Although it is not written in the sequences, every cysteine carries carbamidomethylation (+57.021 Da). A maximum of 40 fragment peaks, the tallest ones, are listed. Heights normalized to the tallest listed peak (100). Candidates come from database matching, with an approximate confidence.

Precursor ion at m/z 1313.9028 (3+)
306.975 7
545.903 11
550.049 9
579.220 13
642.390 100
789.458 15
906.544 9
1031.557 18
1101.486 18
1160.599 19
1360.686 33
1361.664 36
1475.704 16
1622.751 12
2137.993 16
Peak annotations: [(642.39, "y6+"), (789.46, "y7+ +F"), (1031.56, "y9+ +QN"), (1160.60, "y10+ +E"), (1360.69, "y12+ +AE"), (1475.70, "y13+ +D"), (579.22, "internal-PM(+15.99)GYN")]
ID: VLGFCDYFM(+15.99)PSDQYPM(+15.99)GYNFDAEEQNFPLSGLR
Match probability: 60%
Alternative assignments: other [40%]
Neutral mass: 3938.687 Da

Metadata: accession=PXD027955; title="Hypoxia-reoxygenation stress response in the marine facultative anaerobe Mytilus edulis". The sample analysed here came from Mytilus edulis. Sample conditions: material: digestive gland mitochondria; extract: phosphoprotein enrichment; treatment: normoxic control. The protein sample was treated with trypsin for digestion. Source instrument: Q Exactive.